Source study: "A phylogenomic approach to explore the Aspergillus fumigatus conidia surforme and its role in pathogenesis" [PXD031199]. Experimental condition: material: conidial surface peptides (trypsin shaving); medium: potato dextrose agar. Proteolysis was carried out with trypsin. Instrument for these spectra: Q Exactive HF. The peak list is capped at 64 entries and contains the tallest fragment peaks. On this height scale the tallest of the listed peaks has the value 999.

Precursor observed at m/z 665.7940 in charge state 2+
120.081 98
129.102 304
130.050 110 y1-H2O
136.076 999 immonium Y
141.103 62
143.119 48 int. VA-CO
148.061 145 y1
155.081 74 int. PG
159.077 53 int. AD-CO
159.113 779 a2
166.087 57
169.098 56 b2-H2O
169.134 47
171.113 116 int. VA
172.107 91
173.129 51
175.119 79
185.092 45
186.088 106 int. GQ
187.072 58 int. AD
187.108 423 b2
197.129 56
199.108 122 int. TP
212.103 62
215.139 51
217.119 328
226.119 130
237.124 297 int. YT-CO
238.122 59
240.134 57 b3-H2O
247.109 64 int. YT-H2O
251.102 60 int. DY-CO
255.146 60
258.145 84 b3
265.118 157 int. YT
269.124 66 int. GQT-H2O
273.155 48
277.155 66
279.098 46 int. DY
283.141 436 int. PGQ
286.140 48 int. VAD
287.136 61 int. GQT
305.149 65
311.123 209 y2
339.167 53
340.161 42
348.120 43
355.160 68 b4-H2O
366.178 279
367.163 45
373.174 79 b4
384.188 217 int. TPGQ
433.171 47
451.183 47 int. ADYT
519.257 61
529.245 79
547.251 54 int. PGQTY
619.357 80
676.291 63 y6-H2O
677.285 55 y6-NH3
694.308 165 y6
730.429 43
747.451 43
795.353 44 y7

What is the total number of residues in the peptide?
Residue count: 12.

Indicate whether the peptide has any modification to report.
No reportable modification.

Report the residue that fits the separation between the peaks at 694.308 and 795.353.
The match is threonine (T): gap 101.045, residue mass 101.048.

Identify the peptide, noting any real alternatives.
SVADYTPGQTYE - 0.99